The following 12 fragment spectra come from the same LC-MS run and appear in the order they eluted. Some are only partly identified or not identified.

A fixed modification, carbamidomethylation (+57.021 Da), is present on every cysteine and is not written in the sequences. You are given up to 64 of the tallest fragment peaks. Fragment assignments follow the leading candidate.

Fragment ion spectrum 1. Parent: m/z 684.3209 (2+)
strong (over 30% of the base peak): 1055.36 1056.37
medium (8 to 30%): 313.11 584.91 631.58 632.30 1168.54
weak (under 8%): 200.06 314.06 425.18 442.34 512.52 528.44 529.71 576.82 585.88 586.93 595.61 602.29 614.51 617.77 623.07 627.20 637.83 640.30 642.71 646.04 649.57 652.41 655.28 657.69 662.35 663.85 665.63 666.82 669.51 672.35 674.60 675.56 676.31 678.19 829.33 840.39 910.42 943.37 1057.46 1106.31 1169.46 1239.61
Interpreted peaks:
425.18 → y3
627.20 → y5
1055.36 → y9
528.44 → y9^2
1168.54 → y10
584.91 → y10^2
200.06 → b2
313.11 → b3
640.30 → b6
943.37 → b9
1056.37 → y9 M+1
1169.46 → y10 M+1
Best hit: AQIPETTSDYDK
Confidence: 0.99
Precursor mass error: +1.5 ppm

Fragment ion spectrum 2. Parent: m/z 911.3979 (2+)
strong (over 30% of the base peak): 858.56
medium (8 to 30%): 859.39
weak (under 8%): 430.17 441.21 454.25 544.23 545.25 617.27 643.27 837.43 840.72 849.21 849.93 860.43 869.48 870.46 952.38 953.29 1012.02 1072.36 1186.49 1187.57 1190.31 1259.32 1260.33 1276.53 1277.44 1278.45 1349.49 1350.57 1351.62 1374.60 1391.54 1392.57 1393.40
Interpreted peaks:
869.48 → y7
870.46 → y7 M+1
Best hit: EGM[+15.9949]DFFPLSVDYEEK
Confidence: 0.60

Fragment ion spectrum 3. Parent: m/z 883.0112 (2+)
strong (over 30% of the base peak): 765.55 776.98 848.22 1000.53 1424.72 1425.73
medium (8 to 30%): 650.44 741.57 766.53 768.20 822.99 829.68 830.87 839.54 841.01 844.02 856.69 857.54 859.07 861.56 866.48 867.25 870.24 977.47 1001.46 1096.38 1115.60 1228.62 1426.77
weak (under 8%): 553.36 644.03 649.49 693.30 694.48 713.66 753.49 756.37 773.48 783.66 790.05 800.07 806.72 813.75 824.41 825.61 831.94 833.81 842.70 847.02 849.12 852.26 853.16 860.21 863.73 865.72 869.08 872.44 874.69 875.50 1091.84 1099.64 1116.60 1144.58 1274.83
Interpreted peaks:
1000.53 → y9
1115.60 → y10
1228.62 → y11
1424.72 → y13
776.98 → y14^2
650.44 → b6
765.55 → b7
1274.83 → b12
766.53 → b7 M+1
1001.46 → y9 M+1
1116.60 → y10 M+1
1425.73 → y13 M+1
Best hit: VIKPVIDPALLDENTK
Confidence: 0.90
Precursor mass error: +2.6 ppm

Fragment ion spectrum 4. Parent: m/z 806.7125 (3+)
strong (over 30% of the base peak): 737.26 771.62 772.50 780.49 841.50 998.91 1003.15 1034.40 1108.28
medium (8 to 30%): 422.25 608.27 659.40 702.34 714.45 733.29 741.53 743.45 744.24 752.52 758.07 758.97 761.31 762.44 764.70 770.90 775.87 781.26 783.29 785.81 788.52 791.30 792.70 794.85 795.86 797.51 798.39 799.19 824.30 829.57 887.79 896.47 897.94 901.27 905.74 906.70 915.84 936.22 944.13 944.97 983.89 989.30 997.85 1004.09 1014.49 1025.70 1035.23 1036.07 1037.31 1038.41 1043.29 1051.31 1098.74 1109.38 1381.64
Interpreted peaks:
422.25 → y4
608.27 → y6
737.26 → y7
829.57 → y16^2
1043.29 → y21^2
761.31 → b8
1381.64 → b14
841.50 → b17^2
998.91 → b20^2
1034.40 → b21^2
1108.28 → b22^2
743.45 → b8-18
1025.70 → b21-18^2
762.44 → b8 M+1
Best hit: SFVAGADIGEM[+15.9949]SSLTQAEGEAFGK
Confidence: 0.90
Precursor mass error: +4.1 ppm

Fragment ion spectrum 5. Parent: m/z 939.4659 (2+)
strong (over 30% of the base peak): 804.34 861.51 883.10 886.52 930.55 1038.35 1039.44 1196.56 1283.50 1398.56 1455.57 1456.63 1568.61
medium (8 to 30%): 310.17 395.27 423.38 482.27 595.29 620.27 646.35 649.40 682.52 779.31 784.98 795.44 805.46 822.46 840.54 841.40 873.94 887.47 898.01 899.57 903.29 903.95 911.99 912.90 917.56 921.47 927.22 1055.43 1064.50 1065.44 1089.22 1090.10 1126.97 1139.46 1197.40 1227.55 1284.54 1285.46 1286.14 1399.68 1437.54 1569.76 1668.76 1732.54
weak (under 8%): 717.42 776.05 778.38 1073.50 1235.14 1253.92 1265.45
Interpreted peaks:
649.40 → y5
778.38 → y6
1038.35 → y8
1139.46 → y9
1196.56 → y10
1283.50 → y11
1398.56 → y12
1455.57 → y13
1568.61 → y14
784.98 → y14^2
883.10 → y16^2
310.17 → b3
423.38 → b4
595.29 → b6
840.54 → b9
1265.45 → y11-18
1437.54 → y13-18
776.05 → y14-18^2
873.94 → y16-18^2
822.46 → b9-18
395.27 → a4
930.55 → parent-18^2
841.40 → b9 M+1
1039.44 → y8 M+1
1197.40 → y10 M+1
1284.54 → y11 M+1
1399.68 → y12 M+1
1456.63 → y13 M+1
1569.76 → y14 M+1
Best hit: LPVIGDSGTPYEEELMK
Confidence: 0.99
Precursor mass error: +2.4 ppm

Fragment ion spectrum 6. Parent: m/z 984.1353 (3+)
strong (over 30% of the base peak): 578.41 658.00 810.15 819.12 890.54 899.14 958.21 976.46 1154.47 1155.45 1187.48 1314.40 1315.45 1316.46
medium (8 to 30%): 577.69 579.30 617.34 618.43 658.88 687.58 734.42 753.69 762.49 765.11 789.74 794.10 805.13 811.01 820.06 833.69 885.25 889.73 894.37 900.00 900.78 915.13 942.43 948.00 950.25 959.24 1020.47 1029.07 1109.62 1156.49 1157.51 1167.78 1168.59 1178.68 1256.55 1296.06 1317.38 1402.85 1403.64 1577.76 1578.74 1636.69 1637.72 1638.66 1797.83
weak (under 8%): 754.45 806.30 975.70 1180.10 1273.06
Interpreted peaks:
578.41 → y5
734.42 → y7
894.37 → y8
1154.47 → y10
577.69 → y10^2
1314.40 → y11
658.00 → y11^2
765.11 → y13^2
1167.78 → y20^2
1273.06 → y22^2
617.34 → b5
762.49 → b13^2
1636.69 → b14
819.12 → b14^2
899.14 → b15^2
1187.48 → b20^2
1296.06 → b22^2
810.15 → b14-18^2
1402.85 → b24^2 or y24-18^2
579.30 → y5 M+1
618.43 → b5 M+1
1155.45 → y10 M+1
1315.45 → y11 M+1
1637.72 → b14 M+1
Best hit: KFMPLPYTDTVETICPYCGVGCTLK
Confidence: 0.90
Precursor mass error: +1.9 ppm

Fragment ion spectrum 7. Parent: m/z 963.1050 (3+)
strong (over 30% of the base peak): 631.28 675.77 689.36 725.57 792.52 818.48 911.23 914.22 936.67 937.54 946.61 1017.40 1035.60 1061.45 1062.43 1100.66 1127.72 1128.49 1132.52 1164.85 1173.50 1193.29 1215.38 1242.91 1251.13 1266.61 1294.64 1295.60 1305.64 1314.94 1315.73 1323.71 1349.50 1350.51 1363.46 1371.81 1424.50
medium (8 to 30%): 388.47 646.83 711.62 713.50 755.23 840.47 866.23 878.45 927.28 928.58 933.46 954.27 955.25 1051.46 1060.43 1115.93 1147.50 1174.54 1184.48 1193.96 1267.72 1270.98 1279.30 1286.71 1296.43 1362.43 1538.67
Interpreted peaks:
388.47 → y4
689.36 → y7
818.48 → y8
1061.45 → y10
1132.52 → y11
646.83 → y12^2
1349.50 → y13
675.77 → y13^2
792.52 → y15^2
866.23 → y16^2
1127.72 → y21^2
1193.29 → y22^2
1266.61 → y23^2
1538.67 → b13
878.45 → b15^2
914.22 → b16^2
1035.60 → b18^2
1164.85 → b20^2
1215.38 → b21^2
1279.30 → b23^2
1314.94 → b24^2
1286.71 → b11-18
1184.48 → y22-17^2 or y22-18^2
1062.43 → y10 M+1
Best hit: ELLFMGDDHVFYAGCANEEETAGAIK
Confidence: 0.99
Precursor mass error: +3.2 ppm

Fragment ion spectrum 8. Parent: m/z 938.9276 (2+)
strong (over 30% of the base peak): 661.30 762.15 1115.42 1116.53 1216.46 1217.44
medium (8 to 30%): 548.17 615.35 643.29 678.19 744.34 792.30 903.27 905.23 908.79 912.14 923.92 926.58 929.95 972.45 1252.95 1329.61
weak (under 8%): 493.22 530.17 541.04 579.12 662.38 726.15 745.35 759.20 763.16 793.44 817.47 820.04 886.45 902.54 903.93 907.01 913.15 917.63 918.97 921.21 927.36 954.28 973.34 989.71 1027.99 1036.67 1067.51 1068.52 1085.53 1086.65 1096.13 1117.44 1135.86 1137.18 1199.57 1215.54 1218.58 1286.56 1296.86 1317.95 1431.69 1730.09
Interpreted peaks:
678.19 → y5
792.30 → y6
905.23 → y7
1115.42 → y9
1216.46 → y10
1329.61 → y11
548.17 → b5
661.30 → b6
762.15 → b7
972.45 → b9
1085.53 → b10
1199.57 → b11
530.17 → b5-18
643.29 → b6-18
744.34 → b7-18
1067.51 → b10-18
929.95 → parent-18^2
662.38 → b6 M+1
745.35 → b7-18 M+1
763.16 → b7 M+1
793.44 → y6 M+1
973.34 → b9 M+1
1068.52 → b10-18 M+1
1086.65 → b10 M+1
1116.53 → y9 M+1
1217.44 → y10 M+1
Best hit: DESDTITPILNWDDDK
Confidence: 0.90
Precursor mass error: +1.7 ppm

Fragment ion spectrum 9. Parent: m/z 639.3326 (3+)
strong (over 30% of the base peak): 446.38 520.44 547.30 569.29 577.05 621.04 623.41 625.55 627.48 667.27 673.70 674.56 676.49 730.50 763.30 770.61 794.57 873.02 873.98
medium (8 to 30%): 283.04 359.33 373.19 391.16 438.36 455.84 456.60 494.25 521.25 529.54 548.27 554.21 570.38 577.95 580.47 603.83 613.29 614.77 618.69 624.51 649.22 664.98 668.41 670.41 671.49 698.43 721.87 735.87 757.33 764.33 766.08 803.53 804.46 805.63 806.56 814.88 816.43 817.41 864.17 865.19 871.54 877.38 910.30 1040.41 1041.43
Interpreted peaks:
359.33 → y3
446.38 → y4
547.30 → y5
676.49 → y6
763.30 → y7
520.44 → y9^2
577.05 → y10^2
625.55 → y11^2
803.53 → y15^2
554.21 → b5
667.27 → b6
877.38 → b8
1040.41 → b9
621.04 → b11^2
735.87 → b13^2
814.88 → b15^2
871.54 → b16^2
649.22 → b6-18
770.61 → b14-18^2
283.04 → a2
548.27 → y5 M+1
668.41 → b6 M+1
1041.43 → b9 M+1
Best hit: FYGGEIPLYISETSALR
Confidence: 0.99
Precursor mass error: +1.7 ppm

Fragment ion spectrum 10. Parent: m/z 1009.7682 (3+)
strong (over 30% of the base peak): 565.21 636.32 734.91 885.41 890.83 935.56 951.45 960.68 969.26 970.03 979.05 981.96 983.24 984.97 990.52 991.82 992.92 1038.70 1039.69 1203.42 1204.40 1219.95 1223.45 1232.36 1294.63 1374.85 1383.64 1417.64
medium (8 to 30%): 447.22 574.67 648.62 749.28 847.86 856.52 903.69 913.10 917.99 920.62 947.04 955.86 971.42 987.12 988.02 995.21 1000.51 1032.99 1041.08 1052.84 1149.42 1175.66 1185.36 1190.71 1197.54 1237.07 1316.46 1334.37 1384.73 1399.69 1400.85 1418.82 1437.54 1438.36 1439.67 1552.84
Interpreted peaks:
565.21 → y5
636.32 → y6
749.28 → y7
951.45 → y9
856.52 → y16^2
913.10 → y17^2
1203.42 → b10
1316.46 → b11
1417.64 → b12
1232.36 → b22^2
1334.37 → b24^2
1383.64 → b25^2
1149.42 → y11-17
1185.36 → b10-18
847.86 → y16-17^2 or y16-18^2
1204.40 → b10 M+1
1418.82 → b12 M+1
Best hit: YGFDCETCAVLTSIDEQSSDIAM[+15.9949]GVDK
Confidence: 0.90
Precursor mass error: -0.1 ppm

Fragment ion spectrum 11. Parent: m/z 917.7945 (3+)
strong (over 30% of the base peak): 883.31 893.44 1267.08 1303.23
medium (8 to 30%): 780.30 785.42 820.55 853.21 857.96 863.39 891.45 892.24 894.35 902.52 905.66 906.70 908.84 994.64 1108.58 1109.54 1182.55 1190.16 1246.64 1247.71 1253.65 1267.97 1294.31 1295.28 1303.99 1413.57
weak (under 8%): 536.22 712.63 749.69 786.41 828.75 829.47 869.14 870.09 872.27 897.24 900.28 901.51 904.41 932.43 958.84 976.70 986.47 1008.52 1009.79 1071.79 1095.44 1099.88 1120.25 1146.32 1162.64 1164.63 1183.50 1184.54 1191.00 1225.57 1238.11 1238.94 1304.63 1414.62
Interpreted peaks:
536.22 → y4
780.30 → y6
893.44 → y7
1008.52 → y8
1095.44 → y9
1182.55 → y10
1253.65 → y11
1413.57 → y12
892.24 → y16^2
1225.57 → b12
785.42 → b15^2
986.47 → b19^2
1108.58 → b21^2
1303.23 → b24^2
1164.63 → y10-18
883.31 → y16-18^2
863.39 → b17-18^2
1294.31 → b24-18^2
1190.16 → b22^2 or y22-18^2
1246.64 → b23^2 or y23-18^2
894.35 → y7 M+1
1183.50 → y10 M+1
1414.62 → y12 M+1
Best hit: KLLDEAGLQDAAICASSDLDEYLIK
Confidence: 0.99
Precursor mass error: -2.5 ppm

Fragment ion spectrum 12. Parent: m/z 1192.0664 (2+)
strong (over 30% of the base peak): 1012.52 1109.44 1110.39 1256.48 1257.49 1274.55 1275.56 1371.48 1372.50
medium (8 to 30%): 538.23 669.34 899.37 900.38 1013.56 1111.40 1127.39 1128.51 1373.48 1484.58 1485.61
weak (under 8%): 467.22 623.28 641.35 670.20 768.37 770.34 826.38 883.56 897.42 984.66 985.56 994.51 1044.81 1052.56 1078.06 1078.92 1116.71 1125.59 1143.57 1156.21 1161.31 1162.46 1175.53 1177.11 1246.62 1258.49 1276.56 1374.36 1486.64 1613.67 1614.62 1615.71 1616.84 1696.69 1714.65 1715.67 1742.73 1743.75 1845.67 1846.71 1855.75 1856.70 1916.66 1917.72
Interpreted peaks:
467.22 → y3
538.23 → y4
669.34 → y5
768.37 → y6
897.42 → y7
1109.44 → y9
1256.48 → y10
1371.48 → y11
1484.58 → y12
1613.67 → y13
1742.73 → y14
1855.75 → y15
1078.06 → y17^2
641.35 → b5
770.34 → b6
899.37 → b7
1012.52 → b8
1127.39 → b9
1274.55 → b10
1486.64 → b12
1615.71 → b13
1714.65 → b14
1845.67 → b15
623.28 → b5-18
994.51 → b8-18
1696.69 → b14-18
1246.62 → a10
670.20 → y5 M+1
900.38 → b7 M+1
1013.56 → b8 M+1
1110.39 → y9 M+1
1128.51 → b9 M+1
1257.49 → y10 M+1
1275.56 → b10 M+1
1372.50 → y11 M+1
1485.61 → y12 M+1
1614.62 → y13 M+1
1715.67 → b14 M+1
1743.75 → y14 M+1
1846.71 → b15 M+1
1856.70 → y15 M+1
Best hit: EVWLLEEIDFPDEVMAYER
Confidence: 0.99
Precursor mass error: +3.9 ppm

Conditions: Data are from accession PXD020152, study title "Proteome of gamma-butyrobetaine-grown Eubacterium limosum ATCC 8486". The material is from Eubacterium limosum. Proteome of Eubacterium limosum grown on gamma-butyrobetaine to identify enzymes for its demethylation. Four biological replicate cultures were analyzed; comparison to lactate-grown cells comes from earlier datasets. Cells lysed (RIPA, urea/thiourea), TCA precipitated, reduced, alkylated, trypsin digested; online 2D LC (high-pH C18 in 8 fractions, then low-pH C18) on Orbitrap Fusion, data-dependent MS/MS. Conditions of this sample: strain: ATCC 8486; genome: CP019962.1; material: cells; treatment: gamma-butyrobetaine as growth substrate; dose: 50 mM; medium: defined anaerobic low salt medium. Peptides were produced with trypsin as the protease. MS used: Orbitrap Fusion. Expect fragment mass errors of up to 0.5 m/z.